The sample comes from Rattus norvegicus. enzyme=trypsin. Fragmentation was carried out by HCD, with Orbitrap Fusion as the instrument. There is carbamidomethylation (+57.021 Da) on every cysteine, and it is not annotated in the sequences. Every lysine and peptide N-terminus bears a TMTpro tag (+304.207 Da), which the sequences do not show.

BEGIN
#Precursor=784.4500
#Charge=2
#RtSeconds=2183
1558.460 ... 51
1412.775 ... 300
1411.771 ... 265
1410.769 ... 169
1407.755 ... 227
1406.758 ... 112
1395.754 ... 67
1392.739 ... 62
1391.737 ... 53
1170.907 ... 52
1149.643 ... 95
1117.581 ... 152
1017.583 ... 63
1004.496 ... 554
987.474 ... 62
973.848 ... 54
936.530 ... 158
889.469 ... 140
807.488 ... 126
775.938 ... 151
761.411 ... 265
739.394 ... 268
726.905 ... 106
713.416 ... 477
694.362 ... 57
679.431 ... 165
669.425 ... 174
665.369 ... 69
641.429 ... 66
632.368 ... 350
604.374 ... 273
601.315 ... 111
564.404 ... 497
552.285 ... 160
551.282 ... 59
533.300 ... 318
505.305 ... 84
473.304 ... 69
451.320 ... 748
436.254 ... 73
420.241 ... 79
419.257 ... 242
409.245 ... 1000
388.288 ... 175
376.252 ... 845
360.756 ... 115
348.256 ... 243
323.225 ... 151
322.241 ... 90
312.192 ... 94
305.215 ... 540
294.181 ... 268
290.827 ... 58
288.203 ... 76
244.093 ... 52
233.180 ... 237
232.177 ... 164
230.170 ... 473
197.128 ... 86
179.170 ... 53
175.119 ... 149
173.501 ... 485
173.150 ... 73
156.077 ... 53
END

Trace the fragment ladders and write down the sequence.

A neutral mass of 1566.885 Da follows from the precursor at m/z 784.4500 with charge 2+.

y ions, from the C-terminus, starting at water plus a proton (19.018):
y1 451.320: +432.302 = K(+304.21)
y2 564.404: +113.084 = L/I
y3 679.431: +115.027 = D
y4 807.488: +128.057 = Q
y5 936.530: +129.042 = E
y7 1149.643: +213.113 = a gap that may be G + R, or N + V (this step gives no order)
Subtracting the last y ion from MH+: 418.25 = N with the terminal +304.21

b-ion ladder, read starting at the N-terminus, from a single proton (1.007):
b1 419.257: +418.250 = N with the terminal +304.21
b2 533.300: +114.043 = N
b3 632.368: +99.068 = V
b4 761.411: +129.043 = E
b5 889.469: +128.058 = Q
b6 1004.496: +115.027 = D
b7 1117.581: +113.085 = L/I
MH+ - H2O - last b ion: 432.30 = K(+304.21)

Spectrum assigned to NNVEQDLK (calc. 1566.886 Da). The steps do not tell L from I, so the letters chosen there are not shown by the ladders.

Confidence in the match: near certain
What each peak is:
ion	m/z
whole tag	305.215
b1	419.257
y1	451.320
a2	505.305
b2	533.300
y2	564.404
a3	604.374
b3	632.368
y3	679.431
b4	761.411
precursor-NH3 2+	775.938
y4	807.488
b5	889.469
y5	936.530
b6-NH3	987.474
b6	1004.496
y6-H2O	1017.583
b7	1117.581
y7	1149.643